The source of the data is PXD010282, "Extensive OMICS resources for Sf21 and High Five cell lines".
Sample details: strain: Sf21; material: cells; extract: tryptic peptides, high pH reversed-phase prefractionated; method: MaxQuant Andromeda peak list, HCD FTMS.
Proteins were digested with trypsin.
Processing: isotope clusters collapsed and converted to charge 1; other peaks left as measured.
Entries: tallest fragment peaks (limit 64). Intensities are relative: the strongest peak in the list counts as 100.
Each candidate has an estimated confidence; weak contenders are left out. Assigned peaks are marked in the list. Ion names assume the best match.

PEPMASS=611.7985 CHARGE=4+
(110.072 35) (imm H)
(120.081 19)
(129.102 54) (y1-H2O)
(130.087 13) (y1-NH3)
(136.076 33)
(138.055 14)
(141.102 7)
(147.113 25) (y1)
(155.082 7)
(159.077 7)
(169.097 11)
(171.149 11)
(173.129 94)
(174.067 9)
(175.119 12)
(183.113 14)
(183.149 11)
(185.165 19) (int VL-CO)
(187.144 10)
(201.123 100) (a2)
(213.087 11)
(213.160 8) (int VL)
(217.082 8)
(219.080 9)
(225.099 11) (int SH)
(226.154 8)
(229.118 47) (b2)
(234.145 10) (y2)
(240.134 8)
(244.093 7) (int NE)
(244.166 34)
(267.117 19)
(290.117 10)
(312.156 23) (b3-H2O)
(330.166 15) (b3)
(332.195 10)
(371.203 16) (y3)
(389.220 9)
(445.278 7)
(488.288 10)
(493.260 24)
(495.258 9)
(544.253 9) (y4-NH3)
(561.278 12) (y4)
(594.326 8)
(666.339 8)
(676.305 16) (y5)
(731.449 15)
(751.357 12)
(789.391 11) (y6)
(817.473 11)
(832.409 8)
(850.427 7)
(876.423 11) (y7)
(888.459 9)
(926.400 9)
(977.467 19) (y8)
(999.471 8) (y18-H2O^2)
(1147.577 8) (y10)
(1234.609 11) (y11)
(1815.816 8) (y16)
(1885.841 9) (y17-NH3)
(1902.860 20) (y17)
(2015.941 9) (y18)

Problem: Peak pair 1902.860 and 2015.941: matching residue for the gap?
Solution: The separation is 113.081, consistent with leucine or isoleucine (L/I) at residue mass 113.084.

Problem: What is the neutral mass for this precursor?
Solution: A neutral mass of 2443.165 Da follows from (m/z − 1.00728) × 4.

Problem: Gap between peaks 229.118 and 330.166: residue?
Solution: Subtraction gives 101.048, which matches the residue mass of threonine (T) (101.048).

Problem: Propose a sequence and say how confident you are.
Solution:
#1 VETVLSNENSHSGITSLDW(kyn)HSK, strong